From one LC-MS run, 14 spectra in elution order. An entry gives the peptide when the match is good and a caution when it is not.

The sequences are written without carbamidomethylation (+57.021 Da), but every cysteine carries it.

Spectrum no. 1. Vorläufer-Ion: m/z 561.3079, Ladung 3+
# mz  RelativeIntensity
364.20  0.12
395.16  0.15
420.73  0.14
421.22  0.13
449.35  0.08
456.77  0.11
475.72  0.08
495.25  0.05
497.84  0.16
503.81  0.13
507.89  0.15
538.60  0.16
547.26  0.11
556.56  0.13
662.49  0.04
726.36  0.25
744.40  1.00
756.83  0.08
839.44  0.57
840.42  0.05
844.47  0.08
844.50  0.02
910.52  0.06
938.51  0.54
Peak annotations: 744.40: y7, 839.44: b8, 938.51: b9, 726.36: b7, 364.20: b4-18
Likeliest peptide: ARPGDTQLVPTTAAQR (60%)

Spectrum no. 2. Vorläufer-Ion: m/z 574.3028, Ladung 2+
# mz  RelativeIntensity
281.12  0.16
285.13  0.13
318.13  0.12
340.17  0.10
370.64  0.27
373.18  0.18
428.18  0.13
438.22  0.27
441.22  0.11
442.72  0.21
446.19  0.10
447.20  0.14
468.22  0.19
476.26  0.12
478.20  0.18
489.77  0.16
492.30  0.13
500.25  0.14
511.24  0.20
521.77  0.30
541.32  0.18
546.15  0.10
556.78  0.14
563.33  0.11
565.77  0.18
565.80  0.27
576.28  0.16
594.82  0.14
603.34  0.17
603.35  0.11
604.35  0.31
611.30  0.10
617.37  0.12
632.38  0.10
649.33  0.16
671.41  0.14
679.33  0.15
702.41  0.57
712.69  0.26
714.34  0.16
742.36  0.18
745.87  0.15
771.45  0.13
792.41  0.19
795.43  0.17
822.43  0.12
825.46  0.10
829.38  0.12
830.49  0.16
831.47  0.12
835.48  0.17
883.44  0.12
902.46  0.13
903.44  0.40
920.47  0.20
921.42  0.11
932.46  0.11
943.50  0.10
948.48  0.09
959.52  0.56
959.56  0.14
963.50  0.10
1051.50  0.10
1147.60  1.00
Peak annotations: 1147.60: p, 702.41: y6, 959.52: y8, 565.80: p-17^2+, 830.49: y7, 428.18: b4-18, 318.13: b3, 603.35: y5, 446.19: b4
Likeliest peptide: STEQVSEVLR (90%)

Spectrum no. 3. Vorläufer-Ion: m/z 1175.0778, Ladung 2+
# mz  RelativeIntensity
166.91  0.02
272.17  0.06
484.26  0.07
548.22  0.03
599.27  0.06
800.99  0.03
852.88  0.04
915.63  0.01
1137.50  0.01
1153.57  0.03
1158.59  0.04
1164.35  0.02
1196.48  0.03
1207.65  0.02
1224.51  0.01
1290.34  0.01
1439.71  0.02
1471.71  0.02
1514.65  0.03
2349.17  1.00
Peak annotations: 2349.17: p, 599.27: y5, 272.17: y2, 1439.71: y13, 1207.65: b12
Likeliest peptide: KVPNPSTADIIATPSEEDPDPR (60%)

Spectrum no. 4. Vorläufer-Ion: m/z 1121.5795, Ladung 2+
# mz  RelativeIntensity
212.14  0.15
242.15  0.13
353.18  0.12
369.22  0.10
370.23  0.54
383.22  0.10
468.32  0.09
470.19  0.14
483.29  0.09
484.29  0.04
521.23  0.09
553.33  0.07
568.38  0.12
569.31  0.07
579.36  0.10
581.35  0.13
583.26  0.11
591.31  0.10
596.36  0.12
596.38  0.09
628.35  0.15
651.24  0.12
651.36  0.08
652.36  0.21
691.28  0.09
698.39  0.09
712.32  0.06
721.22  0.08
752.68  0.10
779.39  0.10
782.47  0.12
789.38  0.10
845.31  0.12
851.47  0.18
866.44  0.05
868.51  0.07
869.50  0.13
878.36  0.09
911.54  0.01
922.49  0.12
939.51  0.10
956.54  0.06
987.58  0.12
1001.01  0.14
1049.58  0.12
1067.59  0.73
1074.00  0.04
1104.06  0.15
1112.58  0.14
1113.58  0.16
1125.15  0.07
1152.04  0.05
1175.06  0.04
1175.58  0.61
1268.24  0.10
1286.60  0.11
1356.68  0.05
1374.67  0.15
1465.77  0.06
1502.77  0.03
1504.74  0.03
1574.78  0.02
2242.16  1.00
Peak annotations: 2242.16: p, 1067.59: b11, 1175.58: y11, 851.47: b9-17, 1374.67: y13, 1001.01: y20^2+, 1112.58: p-18^2+, 242.15: b2, 1049.58: b11-18, 922.49: b10-17, 353.18: b3-17, 568.38: a5, 1286.60: y12-17, 369.22: y3, 579.36: b5-17, 939.51: b10, 468.32: internal LQLL, 596.38: b5, 483.29: b4, 651.36: y6, 1356.68: y13-18, 866.44: y8, 1574.78: b16-17
Likeliest peptide: QLQLLGSGAAQPPDSQPGQPPR (90%)

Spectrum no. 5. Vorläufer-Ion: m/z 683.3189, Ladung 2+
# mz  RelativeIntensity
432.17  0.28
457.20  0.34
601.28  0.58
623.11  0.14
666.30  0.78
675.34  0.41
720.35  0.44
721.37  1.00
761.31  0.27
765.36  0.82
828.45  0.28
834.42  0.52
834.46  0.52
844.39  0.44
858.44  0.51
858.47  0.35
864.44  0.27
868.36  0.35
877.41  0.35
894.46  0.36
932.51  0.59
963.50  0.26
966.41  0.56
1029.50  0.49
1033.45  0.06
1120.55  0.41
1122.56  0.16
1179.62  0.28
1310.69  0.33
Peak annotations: 765.36: y6, 666.30: y5, 601.28: b6, 864.44: y7, 963.50: y8
Likeliest peptide: ESDAVVVCFDPK (90%)

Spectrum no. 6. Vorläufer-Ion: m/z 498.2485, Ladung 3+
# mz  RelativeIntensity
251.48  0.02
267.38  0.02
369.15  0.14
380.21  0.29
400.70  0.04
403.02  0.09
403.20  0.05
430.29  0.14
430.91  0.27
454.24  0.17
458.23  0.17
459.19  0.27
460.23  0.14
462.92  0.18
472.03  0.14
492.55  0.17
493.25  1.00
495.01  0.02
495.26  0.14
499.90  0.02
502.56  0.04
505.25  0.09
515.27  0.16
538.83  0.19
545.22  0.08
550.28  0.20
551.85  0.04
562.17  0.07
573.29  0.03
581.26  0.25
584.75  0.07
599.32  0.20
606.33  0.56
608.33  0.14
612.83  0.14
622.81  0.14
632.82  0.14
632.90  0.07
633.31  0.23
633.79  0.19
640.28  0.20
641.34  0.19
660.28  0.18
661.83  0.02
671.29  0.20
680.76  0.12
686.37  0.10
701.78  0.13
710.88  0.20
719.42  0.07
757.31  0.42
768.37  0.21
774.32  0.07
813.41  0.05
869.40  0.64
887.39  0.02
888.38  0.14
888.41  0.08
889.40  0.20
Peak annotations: 493.25: y4, 869.40: b7-18, 606.33: y5, 757.31: b6-17, 632.82: y10^2+, 719.42: y6, 774.32: b6, 887.39: b7
Likeliest peptide: EVCRNDILNFGR (90%)

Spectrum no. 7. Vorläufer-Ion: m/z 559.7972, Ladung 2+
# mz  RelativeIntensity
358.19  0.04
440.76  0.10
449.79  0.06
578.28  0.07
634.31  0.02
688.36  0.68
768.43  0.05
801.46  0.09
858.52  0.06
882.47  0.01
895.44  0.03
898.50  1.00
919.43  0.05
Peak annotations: 898.50: y8, 688.36: y6, 440.76: y8-18^2+, 801.46: y7
Likeliest peptide: GYPIEELAAR (90%)

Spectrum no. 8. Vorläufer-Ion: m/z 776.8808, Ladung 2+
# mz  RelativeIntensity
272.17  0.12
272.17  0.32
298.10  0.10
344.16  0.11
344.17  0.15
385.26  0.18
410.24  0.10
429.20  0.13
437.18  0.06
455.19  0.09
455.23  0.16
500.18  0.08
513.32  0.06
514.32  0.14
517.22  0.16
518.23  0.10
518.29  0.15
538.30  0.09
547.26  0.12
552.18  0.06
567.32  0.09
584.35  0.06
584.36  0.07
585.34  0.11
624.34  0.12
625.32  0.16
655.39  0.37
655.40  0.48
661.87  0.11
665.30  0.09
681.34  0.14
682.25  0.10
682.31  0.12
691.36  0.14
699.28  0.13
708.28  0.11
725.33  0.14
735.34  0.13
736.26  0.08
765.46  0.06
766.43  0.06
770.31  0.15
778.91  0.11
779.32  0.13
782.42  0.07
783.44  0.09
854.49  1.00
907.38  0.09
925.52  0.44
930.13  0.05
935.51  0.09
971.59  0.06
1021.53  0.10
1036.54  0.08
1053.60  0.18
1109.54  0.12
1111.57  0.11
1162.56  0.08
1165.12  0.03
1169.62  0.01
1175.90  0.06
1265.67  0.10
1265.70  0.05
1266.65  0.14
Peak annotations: 854.49: y8, 925.52: y9, 655.39: y6, 272.17: y2, 385.26: y3, 770.31: b7, 681.34: y13-18^2+, 699.28: b6, 624.34: y12-18^2+, 1265.67: y12, 410.24: internal AQLP, 682.25: b6-17, 783.44: y7, 567.32: y5-17, 500.18: b4, 1036.54: y10-17, 584.35: y5, 513.32: y4, 766.43: y7-17
Likeliest peptide: (ac)-MNPDQAAQAAQLPR (99%)

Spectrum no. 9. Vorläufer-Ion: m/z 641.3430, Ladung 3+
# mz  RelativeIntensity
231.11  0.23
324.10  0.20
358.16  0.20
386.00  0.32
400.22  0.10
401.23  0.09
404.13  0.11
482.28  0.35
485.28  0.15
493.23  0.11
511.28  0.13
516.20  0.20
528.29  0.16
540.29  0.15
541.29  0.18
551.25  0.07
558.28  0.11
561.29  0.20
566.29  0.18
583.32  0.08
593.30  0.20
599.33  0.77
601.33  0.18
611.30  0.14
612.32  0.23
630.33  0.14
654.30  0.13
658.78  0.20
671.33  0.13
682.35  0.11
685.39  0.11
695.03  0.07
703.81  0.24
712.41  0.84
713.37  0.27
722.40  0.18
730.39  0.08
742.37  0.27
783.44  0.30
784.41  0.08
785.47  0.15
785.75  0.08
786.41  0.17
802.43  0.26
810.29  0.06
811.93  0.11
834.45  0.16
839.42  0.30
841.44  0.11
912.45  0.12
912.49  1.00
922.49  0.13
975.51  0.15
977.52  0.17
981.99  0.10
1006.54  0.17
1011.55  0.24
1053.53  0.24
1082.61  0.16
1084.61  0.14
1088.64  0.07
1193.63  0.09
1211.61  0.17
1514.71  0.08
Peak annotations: 912.49: y8, 712.41: y6, 599.33: y5, 783.44: y7, 802.43: y16-18^2+, 1011.55: y9, 593.30: b8-18, 528.29: y4, 1082.61: y10, 400.22: y3, 1193.63: y11-17
Likeliest peptide: SAAAPAAATQAVEAIAQPQR (90%)

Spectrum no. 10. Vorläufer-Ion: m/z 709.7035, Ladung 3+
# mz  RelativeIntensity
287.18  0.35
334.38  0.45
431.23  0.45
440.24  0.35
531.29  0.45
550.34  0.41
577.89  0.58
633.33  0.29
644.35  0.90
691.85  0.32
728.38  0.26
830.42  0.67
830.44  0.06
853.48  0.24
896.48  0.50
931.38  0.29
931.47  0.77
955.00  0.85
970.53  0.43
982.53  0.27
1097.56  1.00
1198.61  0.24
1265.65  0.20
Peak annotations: 1097.56: b11, 644.35: y5, 955.00: y18^2+, 931.47: y8, 830.42: y7, 982.53: b10
Likeliest peptide: FAPPKVAGVDDVTGEPLMQR (90%)

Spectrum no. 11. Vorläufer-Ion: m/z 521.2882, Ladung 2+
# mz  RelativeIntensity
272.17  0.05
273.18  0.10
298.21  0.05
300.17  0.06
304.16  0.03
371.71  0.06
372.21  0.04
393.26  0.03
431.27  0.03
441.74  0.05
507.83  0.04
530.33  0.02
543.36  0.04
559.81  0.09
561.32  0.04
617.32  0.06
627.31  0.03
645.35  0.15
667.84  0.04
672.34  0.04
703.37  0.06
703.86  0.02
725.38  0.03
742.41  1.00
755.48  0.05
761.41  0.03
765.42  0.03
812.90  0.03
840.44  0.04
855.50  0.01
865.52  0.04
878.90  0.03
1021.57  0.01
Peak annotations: 742.41: y6, 645.35: y5, 371.71: y6^2+, 300.17: b2, 272.17: a2, 304.16: y2, 725.38: y6-17, 530.33: y4, 855.50: y7
Likeliest peptide: WLPDIIER (99%)

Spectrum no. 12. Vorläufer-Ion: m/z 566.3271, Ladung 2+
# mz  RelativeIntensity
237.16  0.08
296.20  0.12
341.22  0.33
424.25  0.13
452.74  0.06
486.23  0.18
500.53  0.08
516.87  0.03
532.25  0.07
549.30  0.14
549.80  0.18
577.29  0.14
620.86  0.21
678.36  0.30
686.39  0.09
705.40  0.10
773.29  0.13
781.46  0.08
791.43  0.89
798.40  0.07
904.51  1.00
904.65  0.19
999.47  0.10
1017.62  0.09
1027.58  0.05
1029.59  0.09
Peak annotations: 904.51: y8, 791.43: y7, 341.22: b3, 678.36: y6, 1017.62: y9, 798.40: b7-17
Likeliest peptide: NLLLTEMGLK (90%)

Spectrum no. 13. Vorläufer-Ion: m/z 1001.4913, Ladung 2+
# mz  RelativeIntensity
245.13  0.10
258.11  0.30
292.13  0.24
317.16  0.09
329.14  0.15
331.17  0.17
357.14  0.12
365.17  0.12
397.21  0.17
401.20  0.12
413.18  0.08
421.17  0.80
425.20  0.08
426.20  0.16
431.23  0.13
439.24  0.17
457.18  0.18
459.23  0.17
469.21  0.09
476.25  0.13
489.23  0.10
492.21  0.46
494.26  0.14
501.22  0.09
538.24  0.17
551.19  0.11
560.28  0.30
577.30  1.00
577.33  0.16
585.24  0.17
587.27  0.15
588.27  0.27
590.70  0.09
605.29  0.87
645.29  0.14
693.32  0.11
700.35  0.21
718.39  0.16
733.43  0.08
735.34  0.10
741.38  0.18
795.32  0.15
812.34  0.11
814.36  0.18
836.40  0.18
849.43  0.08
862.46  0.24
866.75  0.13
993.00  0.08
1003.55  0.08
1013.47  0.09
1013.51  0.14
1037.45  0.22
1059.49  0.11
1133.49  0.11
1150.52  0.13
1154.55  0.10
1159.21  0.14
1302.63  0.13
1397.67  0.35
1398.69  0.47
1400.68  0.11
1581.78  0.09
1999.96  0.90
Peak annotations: 577.30: a5, 605.29: b5, 421.17: b3, 492.21: b4, 1397.67: y11, 588.27: b5-17, 292.13: b2, 329.14: internal QEA, 795.32: internal PFYEEE, 501.22: internal EEEL, 1581.78: y13, 849.43: b7
Likeliest peptide: YQEALPFYEEELELTK (90%)

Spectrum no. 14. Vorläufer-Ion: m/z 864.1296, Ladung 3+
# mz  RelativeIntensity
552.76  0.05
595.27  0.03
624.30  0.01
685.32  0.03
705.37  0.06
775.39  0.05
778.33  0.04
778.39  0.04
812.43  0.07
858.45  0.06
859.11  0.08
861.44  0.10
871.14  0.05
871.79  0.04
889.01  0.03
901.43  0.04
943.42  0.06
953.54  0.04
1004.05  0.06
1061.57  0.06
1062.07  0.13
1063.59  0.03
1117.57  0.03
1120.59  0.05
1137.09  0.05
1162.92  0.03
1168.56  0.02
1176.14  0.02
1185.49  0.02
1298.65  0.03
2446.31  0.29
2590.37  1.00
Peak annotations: 2590.37: p, 2446.31: y22, 1062.07: y19^2+ 13C, 858.45: p-17^3+, 1061.57: y19^2+, 1004.05: y18^2+, 953.54: y17^2+, 889.01: y16^2+, 685.32: b7
Likeliest peptide: GSPLNDTEEGPAWLEVLRPVLAAR (60%)

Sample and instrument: The analysed material came from Chlamydomonas reinhardtii. The sample: material: purified mitochondria; extract: immunoprecipitation eluate. Digested with trypsin. Acquisition was done on Q Exactive.